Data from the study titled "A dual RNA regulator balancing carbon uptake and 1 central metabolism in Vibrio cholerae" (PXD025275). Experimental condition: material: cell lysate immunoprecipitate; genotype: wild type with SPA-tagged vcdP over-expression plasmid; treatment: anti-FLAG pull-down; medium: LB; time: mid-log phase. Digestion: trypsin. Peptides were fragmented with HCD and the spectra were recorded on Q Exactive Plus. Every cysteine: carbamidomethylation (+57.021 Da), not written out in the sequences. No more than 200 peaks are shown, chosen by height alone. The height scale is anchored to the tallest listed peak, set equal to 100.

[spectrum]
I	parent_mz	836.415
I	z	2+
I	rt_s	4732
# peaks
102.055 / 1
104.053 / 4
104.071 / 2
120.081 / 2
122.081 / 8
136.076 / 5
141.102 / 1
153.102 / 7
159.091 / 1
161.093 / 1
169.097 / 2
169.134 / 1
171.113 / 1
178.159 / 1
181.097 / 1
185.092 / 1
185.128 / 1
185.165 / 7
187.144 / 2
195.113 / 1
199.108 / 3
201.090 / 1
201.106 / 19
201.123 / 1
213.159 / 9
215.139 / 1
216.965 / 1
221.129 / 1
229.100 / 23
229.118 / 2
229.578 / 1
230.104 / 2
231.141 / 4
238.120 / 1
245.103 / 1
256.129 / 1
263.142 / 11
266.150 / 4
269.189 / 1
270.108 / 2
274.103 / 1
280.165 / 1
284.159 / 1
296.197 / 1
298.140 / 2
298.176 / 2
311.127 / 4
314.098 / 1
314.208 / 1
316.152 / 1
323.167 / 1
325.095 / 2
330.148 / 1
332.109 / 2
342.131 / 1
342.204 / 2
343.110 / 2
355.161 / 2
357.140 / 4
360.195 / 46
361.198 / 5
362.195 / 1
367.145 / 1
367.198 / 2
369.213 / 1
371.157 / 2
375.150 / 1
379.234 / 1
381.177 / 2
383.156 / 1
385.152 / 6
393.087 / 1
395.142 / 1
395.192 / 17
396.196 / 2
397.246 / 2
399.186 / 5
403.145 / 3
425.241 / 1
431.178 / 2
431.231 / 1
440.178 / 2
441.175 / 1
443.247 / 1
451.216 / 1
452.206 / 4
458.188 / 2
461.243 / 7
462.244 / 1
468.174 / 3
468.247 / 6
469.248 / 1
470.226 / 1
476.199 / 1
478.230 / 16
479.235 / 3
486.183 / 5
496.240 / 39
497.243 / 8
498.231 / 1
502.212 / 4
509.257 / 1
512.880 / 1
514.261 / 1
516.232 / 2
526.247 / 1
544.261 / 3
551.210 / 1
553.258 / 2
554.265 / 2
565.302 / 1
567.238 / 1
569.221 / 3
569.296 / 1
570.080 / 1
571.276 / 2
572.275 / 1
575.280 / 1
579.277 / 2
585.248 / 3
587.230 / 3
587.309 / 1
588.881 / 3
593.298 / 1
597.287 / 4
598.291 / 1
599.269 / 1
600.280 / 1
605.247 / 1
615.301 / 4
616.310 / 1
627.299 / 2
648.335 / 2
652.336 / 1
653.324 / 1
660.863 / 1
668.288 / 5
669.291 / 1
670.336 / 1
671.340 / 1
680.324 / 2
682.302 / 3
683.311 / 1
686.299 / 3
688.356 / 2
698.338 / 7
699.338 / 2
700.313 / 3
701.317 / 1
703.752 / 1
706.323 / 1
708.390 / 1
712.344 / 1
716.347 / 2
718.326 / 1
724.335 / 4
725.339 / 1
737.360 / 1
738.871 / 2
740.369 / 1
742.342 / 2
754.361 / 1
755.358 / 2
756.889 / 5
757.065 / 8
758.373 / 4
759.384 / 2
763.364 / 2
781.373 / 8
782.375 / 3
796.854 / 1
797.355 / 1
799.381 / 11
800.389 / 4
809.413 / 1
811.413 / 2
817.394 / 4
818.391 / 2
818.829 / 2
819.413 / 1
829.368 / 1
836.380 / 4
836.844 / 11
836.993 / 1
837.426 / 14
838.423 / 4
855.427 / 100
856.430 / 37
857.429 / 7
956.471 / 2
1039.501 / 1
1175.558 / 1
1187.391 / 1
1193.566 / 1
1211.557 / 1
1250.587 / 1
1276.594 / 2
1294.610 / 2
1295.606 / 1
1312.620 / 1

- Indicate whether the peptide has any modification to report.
  No modification to report.

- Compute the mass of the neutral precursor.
  1670.815 Da = 2 × (m/z − 1.00728).

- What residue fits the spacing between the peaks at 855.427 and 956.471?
  The spacing of 101.044 matches threonine (T), whose residue mass is 101.048.

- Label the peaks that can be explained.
  263.142 y(2), 360.195 y(3), 461.243 y(4), 758.373 y(7), 855.427 y(8), 956.471 y(9), 213.159 b(2), 342.204 b(3), 544.261 b(5), 615.301 b(6), 716.347 b(7), 817.394 b(8), 1312.620 b(13), 740.369 y(7)-H2O, 526.247 b(5)-H2O, 597.287 b(6)-H2O, 698.338 b(7)-H2O, 799.381 b(8)-H2O, 1193.566 b(12)-H2O, 1294.610 b(13)-H2O, 185.165 a(2), 314.208 a(3), 688.356 a(7), 141.102 internal PA-CO, 169.097 internal PA, 171.113 internal TP-CO, 181.097 internal TP-H2O, 195.113 internal PP, 199.108 internal TP, 201.106 internal PM-CO, 201.123 internal VE-CO, 229.100 internal PM, 229.118 internal VE, 266.150 internal PPA, 274.103 internal SDA, 298.140 internal PAE, 314.098 internal ESD-H2O, 316.152 internal VES, 330.148 internal TPM, 332.109 internal ESD, 367.198 internal TPPA, 375.150 internal SDAT, 395.192 internal PPAE, 399.186 internal PAET, 403.145 internal ESDA, 431.178 internal VESD, 496.240 internal PPAET, 102.055 Imm-E, 104.053 Imm-M, 230.104 internal PM isotope, 361.198 y(3) isotope, 396.196 internal PPAE isotope, 462.244 y(4) isotope, 497.243 internal PPAET isotope, 598.291 b(6)-H2O isotope, 616.310 b(6) isotope, 699.338 b(7)-H2O isotope, 800.389 b(8)-H2O isotope, 818.391 b(8) isotope, 856.430 y(8) isotope, 857.429 y(8) 2nd isotope, 1295.606 b(13)-H2O isotope

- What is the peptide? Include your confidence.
  IVESDATTPPAETPML
ID confidence: 99%
Other possibilities: none

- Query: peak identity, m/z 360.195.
  The signal at m/z 360.195 corresponds to y(3), namely the last 3 residues (PML), charge 1+.

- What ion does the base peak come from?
  m/z 855.427 is assigned as y(8), that is, the last 8 residues (PPAETPML), charge 1+.

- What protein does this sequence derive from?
  Uncharacterized protein (VC_0165, Q9KVI1), residues 353 to 368.